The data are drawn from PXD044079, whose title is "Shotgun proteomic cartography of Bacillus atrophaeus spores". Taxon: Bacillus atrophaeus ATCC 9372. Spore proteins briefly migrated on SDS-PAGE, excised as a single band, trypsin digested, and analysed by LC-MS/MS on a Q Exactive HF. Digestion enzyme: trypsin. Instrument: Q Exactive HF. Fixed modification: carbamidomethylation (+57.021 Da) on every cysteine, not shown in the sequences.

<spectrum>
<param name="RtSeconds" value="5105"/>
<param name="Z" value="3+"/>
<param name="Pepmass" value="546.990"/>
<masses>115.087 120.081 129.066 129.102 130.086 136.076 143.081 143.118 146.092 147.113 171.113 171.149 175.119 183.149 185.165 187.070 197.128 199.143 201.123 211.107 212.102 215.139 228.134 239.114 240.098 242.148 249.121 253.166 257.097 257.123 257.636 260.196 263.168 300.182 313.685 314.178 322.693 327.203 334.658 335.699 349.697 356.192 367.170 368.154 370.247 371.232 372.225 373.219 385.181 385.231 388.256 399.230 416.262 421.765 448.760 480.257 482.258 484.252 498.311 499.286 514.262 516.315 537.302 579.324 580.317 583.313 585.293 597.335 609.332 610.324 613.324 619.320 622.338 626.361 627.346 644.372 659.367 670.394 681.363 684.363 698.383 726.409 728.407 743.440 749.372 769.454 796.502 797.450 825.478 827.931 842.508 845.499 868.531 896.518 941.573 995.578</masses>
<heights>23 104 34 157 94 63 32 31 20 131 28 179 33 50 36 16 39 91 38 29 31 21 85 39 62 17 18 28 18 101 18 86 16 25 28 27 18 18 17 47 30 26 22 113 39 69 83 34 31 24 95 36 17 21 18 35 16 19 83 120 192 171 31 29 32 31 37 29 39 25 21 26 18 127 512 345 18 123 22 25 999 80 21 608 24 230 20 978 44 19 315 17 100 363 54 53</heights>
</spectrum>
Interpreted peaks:
147.113  y1 +K
260.196  y2 +L
388.256  y3 +Q
516.315  y4 +Q
644.372  y5 +Q
322.693  y5^2+
743.440  y6 +V
372.225  y6^2+
842.508  y7 +V
421.765  y7^2+
941.573  y8 +V
399.230  b3 +IRE
514.262  b4 +D
257.636  b4^2+
627.346  b5 +L
314.178  b5^2+
698.383  b6 +A
349.697  b6^2+
797.450  b7 +V
896.518  b8 +V
448.760  b8^2+
995.578  b9 +V
626.361  b11^2+ +QQ
129.102  y1-H2O
130.086  y1-NH3
370.247  y3-H2O
371.232  y3-NH3
499.286  y4-NH3
726.409  y6-NH3
825.478  y7-NH3
253.166  b2-NH3
249.121  b4-NH3^2+
609.332  b5-H2O
610.324  b5-NH3
681.363  b6-NH3
769.454  a7
143.118  internal-AV-CO
171.113  internal-AV
171.149  internal-VV-CO
199.143  internal-VV
228.134  internal-VQ
242.148  internal-QL
257.123  internal-QQ
327.203  internal-VVQ
356.192  internal-VQQ
385.181  internal-QQQ
484.252  internal-VQQQ
Hits:
1) IREDLAVVVQQQLK: secure, 99%
Modified residues: none
Bond coverage: 11 of 13
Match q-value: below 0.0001
Source protein: AppA (BATR1942_03325, A0ABM5LVI0)
Taxon: Bacillus atrophaeus
Precursor neutral mass: 1637.948 Da